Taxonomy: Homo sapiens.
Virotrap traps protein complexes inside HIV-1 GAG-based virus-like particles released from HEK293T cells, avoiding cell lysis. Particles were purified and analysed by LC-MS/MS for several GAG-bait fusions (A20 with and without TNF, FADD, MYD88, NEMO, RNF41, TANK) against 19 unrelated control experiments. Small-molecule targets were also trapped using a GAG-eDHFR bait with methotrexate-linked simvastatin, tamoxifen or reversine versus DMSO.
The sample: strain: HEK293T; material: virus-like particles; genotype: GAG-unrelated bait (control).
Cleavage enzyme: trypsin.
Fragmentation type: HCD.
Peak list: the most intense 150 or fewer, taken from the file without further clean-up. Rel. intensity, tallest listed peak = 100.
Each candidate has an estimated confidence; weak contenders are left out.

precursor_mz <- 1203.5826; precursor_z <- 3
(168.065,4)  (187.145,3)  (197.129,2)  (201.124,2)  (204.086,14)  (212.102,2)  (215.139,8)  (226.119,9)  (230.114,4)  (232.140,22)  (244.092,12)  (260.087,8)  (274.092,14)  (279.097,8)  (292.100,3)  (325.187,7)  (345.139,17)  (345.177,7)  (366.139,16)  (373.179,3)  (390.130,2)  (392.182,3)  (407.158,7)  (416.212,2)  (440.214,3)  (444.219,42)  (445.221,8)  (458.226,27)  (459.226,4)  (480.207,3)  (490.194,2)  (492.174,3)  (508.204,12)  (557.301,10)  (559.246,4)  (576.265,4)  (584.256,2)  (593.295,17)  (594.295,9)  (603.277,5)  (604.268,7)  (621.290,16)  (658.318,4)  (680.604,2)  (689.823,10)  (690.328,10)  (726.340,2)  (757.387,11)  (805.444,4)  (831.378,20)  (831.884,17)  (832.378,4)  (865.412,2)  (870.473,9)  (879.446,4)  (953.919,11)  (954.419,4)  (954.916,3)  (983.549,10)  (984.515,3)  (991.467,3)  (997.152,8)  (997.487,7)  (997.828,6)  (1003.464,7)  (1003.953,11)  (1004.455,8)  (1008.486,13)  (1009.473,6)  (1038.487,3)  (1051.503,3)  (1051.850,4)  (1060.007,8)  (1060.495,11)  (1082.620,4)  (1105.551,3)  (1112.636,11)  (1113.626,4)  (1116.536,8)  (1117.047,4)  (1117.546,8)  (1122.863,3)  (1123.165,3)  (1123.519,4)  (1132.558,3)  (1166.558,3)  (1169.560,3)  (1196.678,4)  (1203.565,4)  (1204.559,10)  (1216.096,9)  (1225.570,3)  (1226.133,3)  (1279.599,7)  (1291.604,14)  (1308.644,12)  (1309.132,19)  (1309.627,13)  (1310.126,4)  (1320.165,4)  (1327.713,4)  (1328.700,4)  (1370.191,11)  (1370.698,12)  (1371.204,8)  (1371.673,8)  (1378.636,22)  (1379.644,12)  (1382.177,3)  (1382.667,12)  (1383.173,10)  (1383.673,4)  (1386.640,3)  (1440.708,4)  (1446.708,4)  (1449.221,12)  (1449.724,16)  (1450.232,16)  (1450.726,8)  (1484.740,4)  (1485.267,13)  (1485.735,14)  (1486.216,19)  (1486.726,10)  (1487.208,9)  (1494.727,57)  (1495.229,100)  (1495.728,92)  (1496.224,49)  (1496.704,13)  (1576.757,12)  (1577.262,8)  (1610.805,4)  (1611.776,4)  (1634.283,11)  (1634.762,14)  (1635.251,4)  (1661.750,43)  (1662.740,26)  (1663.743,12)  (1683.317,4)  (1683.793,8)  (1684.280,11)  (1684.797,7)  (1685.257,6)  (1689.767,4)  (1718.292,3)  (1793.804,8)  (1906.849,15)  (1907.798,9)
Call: ITQDYPQFGEVVLLVNMPADSPADEGQHLPDGR
Estimated confidence: confident
Precursor error: +0.2 ppm
Share of listed intensity explained: 59%
Protein: Extracellular matrix organizing protein FRAS1 (FRAS1, Q86XX4)
Position in protein: 1369-1401
Species: Homo sapiens
Stretches of unproven order: I1-T2, Q3-D4, P6-Q7, G9-V12, N16-M17, P18-D20, P22-A23, G26-H28, P30-D31, G32-R33
Identified fragments: 232.140 -> y2, 444.219 -> y4, 557.301 -> y5, 879.446 -> y8, 1008.486 -> y9, 1123.519 -> y10, 1291.604 -> y12, 1378.636 -> y13, 689.823 -> y13^2, 1661.750 -> y16, 831.378 -> y16^2, 1906.849 -> y18, 953.919 -> y18^2, 1003.464 -> y19^2, 1060.007 -> y20^2, 1116.536 -> y21^2, 1308.644 -> y25^2, 1382.177 -> y26^2, 1494.727 -> y28^2, 215.139 -> b2, 458.226 -> b4, 621.290 -> b5, 991.467 -> y9-NH3, 1051.503 -> y20-NH3^2, 1485.735 -> y28-H2O^2, 1486.216 -> y28-NH3^2, 197.129 -> b2-H2O, 325.187 -> b3-H2O, 440.214 -> b4-H2O, 603.277 -> b5-H2O, 604.268 -> b5-NH3, 187.145 -> a2, 593.295 -> a5, 212.102 -> internal TQ-H2O, 226.119 -> internal PQ, 230.114 -> internal TQ, 244.092 -> internal QD, 279.097 -> internal DY, 345.139 -> internal TQD, 407.158 -> internal QDY, 508.204 -> internal TQDY, 658.318 -> internal PQFGEV, 445.221 -> y4 M+1, 459.226 -> b4 M+1, 594.295 -> a5 M+1, 690.328 -> y13^2 M+1, 831.884 -> y16^2 M+1, 954.419 -> y18^2 M+1, 954.916 -> y18^2 M+2, 1117.047 -> y21^2 M+1, 1117.546 -> y21^2 M+2, 1379.644 -> y13 M+1, 1486.726 -> y28-NH3^2 M+1, 1495.229 -> y28^2 M+1, 1495.728 -> y28^2 M+2, 1496.224 -> y28^2 M+3, 1662.740 -> y16 M+1, 1663.743 -> y16 M+2